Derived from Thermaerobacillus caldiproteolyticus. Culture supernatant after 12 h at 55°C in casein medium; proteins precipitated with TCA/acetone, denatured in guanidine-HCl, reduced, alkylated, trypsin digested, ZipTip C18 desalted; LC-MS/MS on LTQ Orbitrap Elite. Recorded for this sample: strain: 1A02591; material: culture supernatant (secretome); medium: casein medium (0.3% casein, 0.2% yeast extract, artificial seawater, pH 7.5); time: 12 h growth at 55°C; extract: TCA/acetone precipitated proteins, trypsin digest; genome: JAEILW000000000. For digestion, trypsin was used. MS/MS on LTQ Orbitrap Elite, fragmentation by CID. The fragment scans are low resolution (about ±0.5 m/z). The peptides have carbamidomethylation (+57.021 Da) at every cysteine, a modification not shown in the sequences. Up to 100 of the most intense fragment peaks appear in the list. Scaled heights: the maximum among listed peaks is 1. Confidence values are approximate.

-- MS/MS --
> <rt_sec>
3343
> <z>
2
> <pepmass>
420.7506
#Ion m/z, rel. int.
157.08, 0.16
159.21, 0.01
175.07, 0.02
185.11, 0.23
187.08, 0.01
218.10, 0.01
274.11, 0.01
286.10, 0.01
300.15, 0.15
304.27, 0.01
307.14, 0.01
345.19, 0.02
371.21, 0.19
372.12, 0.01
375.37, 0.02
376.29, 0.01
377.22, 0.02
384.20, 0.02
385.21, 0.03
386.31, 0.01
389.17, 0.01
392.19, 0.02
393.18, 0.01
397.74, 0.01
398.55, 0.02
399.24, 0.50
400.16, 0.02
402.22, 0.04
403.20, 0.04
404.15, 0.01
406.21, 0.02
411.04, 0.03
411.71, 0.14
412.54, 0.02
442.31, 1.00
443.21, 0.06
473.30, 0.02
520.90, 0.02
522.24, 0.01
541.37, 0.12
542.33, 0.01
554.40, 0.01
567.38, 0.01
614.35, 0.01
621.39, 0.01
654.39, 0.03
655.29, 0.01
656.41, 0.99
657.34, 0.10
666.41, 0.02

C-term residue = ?
Arginine (R)

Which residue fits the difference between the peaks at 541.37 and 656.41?
A residue mass of 115.03, that of aspartate (D), matches the observed gap of 115.04.

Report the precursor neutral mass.
839.487 Da, i.e. (m/z − 1.00728) × 2.

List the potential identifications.
  ALDVPAVR: 99%

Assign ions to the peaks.
442.31 is y4, 541.37 is y5, 656.41 is y6, 385.21 is y7^2, 185.11 is b2, 300.15 is b3, 399.24 is b4, 666.41 is b7, 371.21 is a4, 157.08 is y1-H2O or a2, 411.71 is p-H2O^2, 400.16 is b4 isotope, 443.21 is y4 isotope, 542.33 is y5 isotope, 657.34 is y6 isotope

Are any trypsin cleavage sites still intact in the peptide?
No site was missed.

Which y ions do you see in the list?
y4, y5, y6 and y7.